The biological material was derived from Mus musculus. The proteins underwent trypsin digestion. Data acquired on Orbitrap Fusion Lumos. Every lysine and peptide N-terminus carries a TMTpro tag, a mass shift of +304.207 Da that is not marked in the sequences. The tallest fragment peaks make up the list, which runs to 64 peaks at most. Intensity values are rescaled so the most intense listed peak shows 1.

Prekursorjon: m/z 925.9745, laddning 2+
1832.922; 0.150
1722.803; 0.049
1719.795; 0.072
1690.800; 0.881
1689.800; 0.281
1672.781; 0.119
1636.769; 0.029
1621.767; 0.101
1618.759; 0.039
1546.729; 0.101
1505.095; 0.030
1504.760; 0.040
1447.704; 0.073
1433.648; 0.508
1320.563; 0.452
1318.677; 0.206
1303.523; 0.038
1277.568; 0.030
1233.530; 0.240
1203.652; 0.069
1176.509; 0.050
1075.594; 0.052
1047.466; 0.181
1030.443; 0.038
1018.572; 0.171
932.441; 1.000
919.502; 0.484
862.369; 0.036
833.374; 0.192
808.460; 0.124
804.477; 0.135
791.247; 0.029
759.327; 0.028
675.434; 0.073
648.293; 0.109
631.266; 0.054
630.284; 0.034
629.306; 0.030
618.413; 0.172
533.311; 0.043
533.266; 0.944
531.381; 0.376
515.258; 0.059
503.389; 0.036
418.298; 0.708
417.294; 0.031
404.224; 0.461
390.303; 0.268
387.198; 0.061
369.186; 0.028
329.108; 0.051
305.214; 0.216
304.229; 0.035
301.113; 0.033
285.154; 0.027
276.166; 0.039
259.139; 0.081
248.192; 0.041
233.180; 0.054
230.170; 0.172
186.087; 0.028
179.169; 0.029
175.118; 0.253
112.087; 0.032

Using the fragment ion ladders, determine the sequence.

A neutral mass of 1849.934 Da follows from the precursor at m/z 925.9745 with charge 2+.

In the y series, reading runs from the C-terminus and begins at water plus a proton (19.018):
y1 175.118: +156.100 = R
y2 276.166: +101.048 = T
y? 404.224: +128.058 = a gap that could be Q, or A + G
y? 533.266: +129.042 = E
y? 648.293: +115.027 = D
y? 833.374: +185.081 = a gap that could be A + N, or G + Q
y? 932.441: +99.067 = V
y? 1047.466: +115.025 = D
y? 1176.509: +129.043 = E
y? 1233.530: +57.021 = G
y? 1320.563: +87.033 = S
y? 1433.648: +113.085 = L/I
Step from the last y ion to MH+: 417.29 = L/I with the terminal +304.21

b ions read from the N-terminal end; the starting point is a proton (1.007):
b1 418.298: +417.291 = L/I with the terminal +304.21
b2 531.381: +113.083 = L/I
b3 618.413: +87.032 = S
b4 675.434: +57.021 = G
b5 804.477: +129.043 = E
b6 919.502: +115.025 = D
b7 1018.572: +99.070 = V
b8 1075.594: +57.022 = G
b9 1203.652: +128.058 = Q
b10 1318.677: +115.025 = D

Partial sequence: LLSGEDVGQDE[128.058 Da]TR. Mass does not tell L from I, so L stands for either.

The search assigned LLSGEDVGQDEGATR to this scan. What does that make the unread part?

Gap 128.058 -> GA (128.059)
The whole peptide comes to 1849.934 Da, against 1849.934 measured.

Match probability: 0.99
Explained peaks:
- imm(R-NH3), 112.087
- y1, 175.118
- GQ internal, 186.087
- y2-NH3, 259.139
- y2, 276.166
- VGQ internal, 285.154
- GQD internal, 301.113
- cleaved tag, 305.214
- y4-NH3, 387.198
- a1, 390.303
- y4, 404.224
- b1, 418.298
- a2, 503.389
- y5-H2O, 515.258
- b2, 531.381
- y5, 533.266
- b3, 618.413
- y6-H2O, 630.284
- y6-NH3, 631.266
- y6, 648.293
- b4, 675.434
- y7-NH3, 759.327
- b5, 804.477
- y8, 833.374
- b6, 919.502
- y9, 932.441
- b7, 1018.572
- y10-NH3, 1030.443
- y10, 1047.466
- b8, 1075.594
- y11, 1176.509
- b9, 1203.652
- y12, 1233.530
- b10, 1318.677
- y13, 1320.563
- y14, 1433.648